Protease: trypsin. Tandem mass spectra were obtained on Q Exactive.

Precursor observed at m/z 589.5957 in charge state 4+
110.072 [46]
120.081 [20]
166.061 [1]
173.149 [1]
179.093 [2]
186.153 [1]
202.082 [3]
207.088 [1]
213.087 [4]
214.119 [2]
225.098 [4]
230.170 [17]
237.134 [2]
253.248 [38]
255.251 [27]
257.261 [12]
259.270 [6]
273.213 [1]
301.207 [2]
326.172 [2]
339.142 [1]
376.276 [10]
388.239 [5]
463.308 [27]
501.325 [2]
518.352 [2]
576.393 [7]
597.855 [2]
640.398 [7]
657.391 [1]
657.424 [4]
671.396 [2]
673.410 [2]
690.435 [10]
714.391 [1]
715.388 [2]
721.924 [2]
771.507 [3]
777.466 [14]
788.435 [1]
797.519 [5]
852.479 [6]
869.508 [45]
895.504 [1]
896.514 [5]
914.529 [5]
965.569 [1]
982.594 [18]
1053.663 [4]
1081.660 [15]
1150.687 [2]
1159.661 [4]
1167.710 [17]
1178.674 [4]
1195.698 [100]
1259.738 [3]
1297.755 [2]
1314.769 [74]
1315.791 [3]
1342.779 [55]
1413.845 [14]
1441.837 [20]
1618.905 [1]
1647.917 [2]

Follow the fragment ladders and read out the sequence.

The neutral mass calculated from the precursor m/z 589.5957 and charge 4+ is 2354.354 Da.

With water plus a proton (19.018) as the starting point, the y ladder from the C-terminus reads:
y1 376.276: +357.258 = K(+229.16)
y2 463.308: +87.032 = S
y3 576.393: +113.085 = L/I
y4 690.435: +114.042 = N
y5 777.466: +87.031 = S
y6 914.529: +137.063 = H
Last y ion to MH+: 1440.83 = residues left unassigned

The b-ion series, read from the N-terminus, with a start of 1.007 (one proton):
b1 301.207: +300.200 = A with the terminal +229.16
b2 388.239: +87.032 = S
b3 501.325: +113.086 = L/I
b4 657.424: +156.099 = R
b6 869.508: +212.084 = maybe D + P; order not shown
b7 982.594: +113.086 = L/I
b8 1081.660: +99.066 = V
b9 1195.698: +114.038 = N
b10 1342.779: +147.081 = F
b11 1441.837: +99.058 = V

These steps get as far as [TMT6plex]-ASLR[212.084 Da]LVNFVHSNLSK[TMT6plex], leaving the gaps open. Read L as L or I.

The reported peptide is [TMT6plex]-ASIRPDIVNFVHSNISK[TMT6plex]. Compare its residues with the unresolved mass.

The gap of 212.084 is PD, calculated 212.080.
Peptide mass: 2354.348 Da (calculated).

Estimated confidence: confident
Assigned peaks:
mz,ion
110.072,H immonium
120.081,F immonium
202.082,internal SN
207.088,internal HS-H2O
213.087,internal PD
214.119,internal VN
225.098,internal HS
230.170,tag ion
237.134,internal VH
273.213,a1
301.207,b1
326.172,internal PDI
339.142,internal HSN
376.276,y1
388.239,b2
463.308,y2
501.325,b3
576.393,y3
640.398,b4-NH3
657.424,b4
673.410,y4-NH3
690.435,y4
777.466,y5
852.479,b6-NH3
869.508,b6
896.514,y6-H2O
914.529,y6
965.569,b7-NH3
982.594,b7
1053.663,a8
1081.660,b8
1167.710,a9
1178.674,b9-NH3
1195.698,b9
1314.769,a10
1342.779,b10
1413.845,a11
1441.837,b11
1647.917,b13-H2O